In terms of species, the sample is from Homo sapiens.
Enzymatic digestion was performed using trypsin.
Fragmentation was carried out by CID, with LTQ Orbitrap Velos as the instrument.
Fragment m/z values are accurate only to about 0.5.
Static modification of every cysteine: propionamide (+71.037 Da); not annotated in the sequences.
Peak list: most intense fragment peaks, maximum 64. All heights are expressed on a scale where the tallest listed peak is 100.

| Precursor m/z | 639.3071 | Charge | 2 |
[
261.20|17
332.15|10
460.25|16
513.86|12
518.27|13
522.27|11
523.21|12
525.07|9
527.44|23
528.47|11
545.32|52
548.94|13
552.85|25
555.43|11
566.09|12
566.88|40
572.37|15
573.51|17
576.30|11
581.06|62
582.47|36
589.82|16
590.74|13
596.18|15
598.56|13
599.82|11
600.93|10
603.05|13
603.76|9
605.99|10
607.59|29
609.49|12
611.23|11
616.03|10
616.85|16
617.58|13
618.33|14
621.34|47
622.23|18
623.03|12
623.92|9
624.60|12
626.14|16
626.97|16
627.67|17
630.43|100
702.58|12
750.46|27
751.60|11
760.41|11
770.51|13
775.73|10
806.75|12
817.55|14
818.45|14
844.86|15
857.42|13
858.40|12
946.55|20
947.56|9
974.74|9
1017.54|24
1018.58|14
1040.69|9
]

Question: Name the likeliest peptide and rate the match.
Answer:
- M(+15.99)LAEDELRDAV - 99%

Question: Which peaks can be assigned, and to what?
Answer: [(261.20, "b2+"), (332.15, "b3+"), (460.25, "y4+"), (545.32, "b9++"), (555.43, "y5-H2O+"), (566.09, "y10++"), (573.51, "y5+"), (576.30, "b5+"), (581.06, "b10++"), (630.43, "prec-H2O++"), (702.58, "y6+"), (817.55, "y7+"), (946.55, "y8+"), (947.56, "y8+ isotope"), (1017.54, "y9+"), (1018.58, "y9+ isotope")]

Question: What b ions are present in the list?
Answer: b2, b3, b5, b9 and b10.

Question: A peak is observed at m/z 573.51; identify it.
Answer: The ion at m/z 573.51 is y5+, corresponding to the last 5 residues (LRDAV), charge 1+.

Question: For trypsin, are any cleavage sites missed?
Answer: Missed cleavages: 1; C-terminal to R8.

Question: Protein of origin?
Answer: ADP-ribosylation factor 1 (ARF1, P84077), residues 110 to 120 (shared; other genes: 1).